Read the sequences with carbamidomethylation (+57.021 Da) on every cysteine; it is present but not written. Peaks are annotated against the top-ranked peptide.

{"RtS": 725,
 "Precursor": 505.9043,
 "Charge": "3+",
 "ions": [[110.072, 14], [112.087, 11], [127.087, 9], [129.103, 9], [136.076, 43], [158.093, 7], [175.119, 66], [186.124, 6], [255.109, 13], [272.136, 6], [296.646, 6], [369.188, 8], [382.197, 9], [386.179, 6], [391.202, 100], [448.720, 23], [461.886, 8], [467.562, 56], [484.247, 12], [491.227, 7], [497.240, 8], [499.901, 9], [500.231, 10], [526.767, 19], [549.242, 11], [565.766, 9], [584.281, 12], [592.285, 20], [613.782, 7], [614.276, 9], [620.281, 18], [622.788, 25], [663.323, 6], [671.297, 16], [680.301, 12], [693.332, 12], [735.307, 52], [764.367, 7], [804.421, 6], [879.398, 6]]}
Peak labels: 175.119 (y1 +R), 391.202 (y6++), 448.720 (y7++ +D), 565.766 (y9++ +YA), 622.788 (y10++ +N), 467.562 (y11+++ +R), 272.136 (b2 +DR), 386.179 (b3 +N), 549.242 (b4 +Y), 620.281 (b5 +A), 735.307 (b6 +D), 613.782 (b10++), 671.297 (b11++ +D), 158.093 (y1-NH3), 592.285 (y4-NH3), 296.646 (y4-NH3++), 693.332 (y5-NH3), 764.367 (y6-NH3), 382.197 (y6-H2O++), 879.398 (y7-NH3), 614.276 (y10-NH3++), 255.109 (b2-NH3), 499.901 (prec-H2O+++), 500.231 (prec-NH3+++), 112.087 (immonium R-NH3), 136.076 (immonium Y)
Possible identities:
  DRNYADATYRDR (99%)
Molecular formula: C62H94N22O23
Calculated monoisotopic mass: 1514.6862 Da
Cleavages seen: 8 of 11
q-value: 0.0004
Protein: GTPase Der (der, A0A0S4KPL9)
Protein positions: 52-63
Species: Candidatus Nitrospira
Precursor neutral mass: 1514.691 Da
Residues whose order the peaks leave open: A7-R10

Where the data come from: Sample origin: Candidatus Nitrospira inopinata. Proteolytic enzyme: trypsin. The instrument in this experiment was Q Exactive HF; ions were fragmented by HCD.